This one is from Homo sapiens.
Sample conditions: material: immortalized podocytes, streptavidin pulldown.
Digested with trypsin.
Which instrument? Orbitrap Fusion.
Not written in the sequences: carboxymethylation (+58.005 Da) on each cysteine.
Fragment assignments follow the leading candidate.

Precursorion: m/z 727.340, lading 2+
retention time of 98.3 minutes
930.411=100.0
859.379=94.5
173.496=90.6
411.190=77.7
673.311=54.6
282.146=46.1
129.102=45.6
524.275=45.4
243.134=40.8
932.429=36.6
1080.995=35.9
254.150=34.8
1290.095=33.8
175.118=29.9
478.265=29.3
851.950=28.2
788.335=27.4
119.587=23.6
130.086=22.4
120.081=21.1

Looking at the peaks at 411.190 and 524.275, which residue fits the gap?
The peaks are 113.085 apart, matching leucine or isoleucine (L/I) with residue mass 113.084.

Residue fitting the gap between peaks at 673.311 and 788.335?
The distance between the peaks is 115.024, which fits the residue mass of aspartate (D), 115.027.

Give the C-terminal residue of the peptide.
Residue: arginine (R).

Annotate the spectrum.
175.118 is y1, 673.311 is y5, 788.335 is y6, 859.379 is y7, 930.411 is y8, 282.146 is b3, 411.190 is b4, 524.275 is b5, 254.150 is a3, 243.134 is int(LE)

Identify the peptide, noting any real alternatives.
1) (-17.03)-QGLELAADCHLSR, 0.99